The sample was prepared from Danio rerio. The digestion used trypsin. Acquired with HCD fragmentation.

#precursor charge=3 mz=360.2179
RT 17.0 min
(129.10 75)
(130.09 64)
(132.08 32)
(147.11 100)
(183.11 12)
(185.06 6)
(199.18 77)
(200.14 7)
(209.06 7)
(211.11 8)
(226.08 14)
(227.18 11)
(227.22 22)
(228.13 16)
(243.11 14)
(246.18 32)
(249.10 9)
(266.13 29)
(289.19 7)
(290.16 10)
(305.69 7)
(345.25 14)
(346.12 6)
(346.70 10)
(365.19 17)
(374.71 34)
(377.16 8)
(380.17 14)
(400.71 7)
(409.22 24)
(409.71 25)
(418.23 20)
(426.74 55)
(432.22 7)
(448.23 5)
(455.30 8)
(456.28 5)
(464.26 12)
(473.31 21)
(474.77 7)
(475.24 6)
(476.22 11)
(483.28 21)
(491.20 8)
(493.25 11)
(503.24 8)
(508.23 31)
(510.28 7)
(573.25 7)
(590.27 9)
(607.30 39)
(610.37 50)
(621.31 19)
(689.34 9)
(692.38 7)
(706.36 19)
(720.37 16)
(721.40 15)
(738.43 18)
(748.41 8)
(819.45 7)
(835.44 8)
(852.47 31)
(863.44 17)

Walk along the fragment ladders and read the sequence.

The precursor sits at m/z 360.2179 with charge 3+, so the neutral mass is 1077.632 Da.

y series, C-terminal end first, starting from the mass of water plus a proton (19.018):
y1 147.11: +128.09 = K
y2 246.18: +99.07 = V
y3 345.25: +99.07 = V
y4 473.31: +128.06 = Q
y5 610.37: +137.06 = H
y6 738.43: +128.06 = Q
y7 852.47: +114.04 = N
The gap from the last y ion to the whole peptide (MH+) is 226.17, which corresponds to possibly L/I + L/I

What the steps support is [226.17 Da]NQHQVVK; they leave the rest open.

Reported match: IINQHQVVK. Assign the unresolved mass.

Gap 226.17 -> II (226.168)
Calculated mass 1077.629 Da; observed 1077.632 Da.

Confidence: 99%
Peak annotations:
ion	m/z
y1	147.11
a2	199.18
y1-H2O	129.10
y1-NH3	130.09
y7++	426.74
y5	610.37
y2	246.18
internal NQHQ	508.23
y7	852.47
internal QH	266.13
y4	473.31
y8++	483.28
y7-NH3++	418.23
y6	738.43
internal HQV	365.19
internal IN	228.13
y6-NH3	721.40
y3	345.25
internal NQ	243.11
internal NQH	380.17
internal HQVV	464.26
b2	227.18
internal INQH	493.25
y7-NH3	835.44
y4-H2O	455.30
y5++	305.69
internal IN-CO	200.14
y8-NH3++	474.77
y4-NH3	456.28